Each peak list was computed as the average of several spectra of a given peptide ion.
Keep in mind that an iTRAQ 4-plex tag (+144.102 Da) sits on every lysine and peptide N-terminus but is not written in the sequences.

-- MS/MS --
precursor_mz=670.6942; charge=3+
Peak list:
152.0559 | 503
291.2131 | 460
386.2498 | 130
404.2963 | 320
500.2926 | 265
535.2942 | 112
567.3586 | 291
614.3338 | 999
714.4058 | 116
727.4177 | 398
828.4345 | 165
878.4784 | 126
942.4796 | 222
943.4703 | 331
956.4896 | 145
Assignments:
- y1 +K, 291.21
- y2 +L, 404.30
- y3 +Y, 567.36
- y5 +NM[Oxidation], 828.43
- y6 +N, 942.48
- b3 +VAA, 386.25
- b4 +N, 500.29
- b5 +N, 614.33
- b6 +I, 727.42
- y6-CH4SO, 878.48
Candidate peptides:
#1 VAANNINNLNNM[Oxidation]YLK - near certain, 99%
Modifications: oxidation on M12 | Molecular formula: C81[13C]6H144N24[15N]2O26S | Monoisotopic mass: 2009.0608 Da | Share of listed intensity explained: 74% | Bond coverage: 9 of 14

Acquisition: The sample was obtained from Plasmodium falciparum. The experiment used HCD for fragmentation.